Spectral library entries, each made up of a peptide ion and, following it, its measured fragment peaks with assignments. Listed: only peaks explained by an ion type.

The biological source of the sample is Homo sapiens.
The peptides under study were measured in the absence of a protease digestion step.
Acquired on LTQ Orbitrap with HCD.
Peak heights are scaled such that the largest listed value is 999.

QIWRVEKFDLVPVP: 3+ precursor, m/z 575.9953
1414.774, int 36 <b11+>
1202.623, int 57 <b9+>
1185.608, int 33 <b9-NH3+>
940.536, int 34 <b7+>
812.438, int 151 <b6+>
795.410, int 71 <b6-NH3+>
756.418, int 39 <b12++>
733.914, int 37 <y12-H2O++>
698.885, int 125 <b11-H2O++>
683.399, int 31 <b5+>
649.354, int 74 <b10-H2O++>
601.815, int 53 <b9++>
593.304, int 60 <b9-NH3++>
592.812, int 50 <b9-H2O++>
584.327, int 43 <b4+>
242.149, int 42 <b2+>
224.139, int 29 <b2-H2O+>
214.154, int 155 <a2+>
197.128, int 174 <y2-H2O+>
159.091, int 34 <Imm-W>
120.080, int 99 <Imm-F>
116.070, int 999 <y1+>
Conf.: 0.99

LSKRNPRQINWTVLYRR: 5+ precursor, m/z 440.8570
689.408, int 203 <y5-NH3+>
607.366, int 259 <y4+>
604.354, int 743 <b10++>
590.340, int 601 <y4-NH3+>
554.306, int 216 <y8++>
547.334, int 254 <b9++>
497.284, int 469 <y7++>
494.281, int 219 <y3+>
490.790, int 400 <b8++>
477.255, int 354 <y3-NH3+>
426.761, int 317 <b7++>
404.244, int 999 <y6++>
353.720, int 596 <y5++>
304.186, int 250 <y4++>
201.123, int 260 <b2+>
175.118, int 823 <y1+>
173.128, int 382 <a2+>
159.091, int 993 <Imm-W>
136.075, int 692 <Imm-Y>
112.087, int 205 <Imm-R-NH3>
Conf.: 0.99

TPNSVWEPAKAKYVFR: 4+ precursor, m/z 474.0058
1079.632, int 117 <y9+>
982.581, int 144 <y8+>
911.544, int 192 <y7+>
783.449, int 576 <y6+>
712.412, int 342 <y5+>
697.880, int 75 <y11++>
685.326, int 76 <b6+>
667.316, int 63 <b6-H2O+>
657.332, int 47 <a6+>
604.839, int 61 <y10++>
595.836, int 315 <y10-H2O++>
584.319, int 335 <y4+>
540.320, int 999 <y9++>
499.250, int 151 <b5+>
491.794, int 266 <y8++>
481.239, int 247 <b5-H2O+>
471.256, int 95 <a5+>
456.276, int 253 <y7++>
447.762, int 53 <y7-NH3++>
421.254, int 197 <y3+>
400.181, int 177 <b4+>
398.202, int 64 <int PNSV>
382.170, int 174 <b4-H2O+>
368.228, int 97 <int PAKA>
360.549, int 227 <y9+++>
322.186, int 168 <y2+>
299.133, int 117 <int PNS>
297.191, int 97 <int PAK>
281.123, int 96 <int PNS-H2O>
212.102, int 120 <int PN>
200.139, int 167 <int AK>
199.107, int 116 <b2+>
175.118, int 113 <y1+>
171.112, int 87 <a2+>
169.097, int 100 <int PA>
159.091, int 662 <Imm-W>
141.102, int 137 <int PA-CO>
136.075, int 208 <Imm-Y>
120.080, int 183 <Imm-F>
Conf.: 0.99

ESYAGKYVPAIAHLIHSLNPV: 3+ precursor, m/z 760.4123
1250.639, int 65 <b12+>
1066.517, int 68 <b10+>
1033.043, int 79 <b19++>
898.426, int 137 <b8+>
880.418, int 70 <b8-H2O+>
875.962, int 45 <b16++>
807.439, int 53 <b15++>
799.359, int 116 <b7+>
781.349, int 46 <b7-H2O+>
751.395, int 70 <b14++ M+1>
750.893, int 64 <b14++>
694.850, int 88 <b13++ M+1>
694.349, int 65 <b13++>
603.359, int 65 <int PAIAHL>
452.223, int 74 <int HSLN>
448.254, int 38 <int GKYV>
420.222, int 44 <int YAGK>
380.144, int 59 <b3+>
362.133, int 98 <b3-H2O+>
329.181, int 58 <y3+>
312.154, int 50 <y3-NH3+>
251.150, int 42 <int HL>
217.081, int 49 <b2+>
215.138, int 999 <y2+>
186.123, int 68 <int GK>
136.075, int 281 <Imm-Y>
110.071, int 202 <Imm-H>
Conf.: 0.99

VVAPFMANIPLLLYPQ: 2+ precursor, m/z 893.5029
1153.640, int 25 <b11+>
943.504, int 85 <b9+>
830.423, int 35 <b8+>
813.398, int 16 <b8-NH3+>
674.331, int 139 <int PFMANI>
645.344, int 21 <b6+>
600.376, int 33 <int PLLLY>
561.247, int 93 <int PFMAN>
447.204, int 60 <int APFM>
437.311, int 52 <int IPLL>
430.210, int 15 <int MANI>
407.191, int 92 <y3+>
376.167, int 35 <int PFM>
324.227, int 86 <int IPL>
316.164, int 22 <int APF>
270.180, int 18 <b3+>
261.121, int 24 <int YP>
244.128, int 999 <y2+>
233.128, int 27 <int YP-CO>
227.102, int 79 <y2-NH3+>
226.118, int 26 <y2-H2O+>
211.143, int 65 <int IP>
199.144, int 45 <b2+>
183.149, int 43 <int IP-CO>
171.149, int 27 <a2+>
147.076, int 207 <y1+>
136.075, int 154 <Imm-Y>
130.050, int 44 <y1-NH3+>
120.080, int 85 <Imm-F>
Conf.: 0.99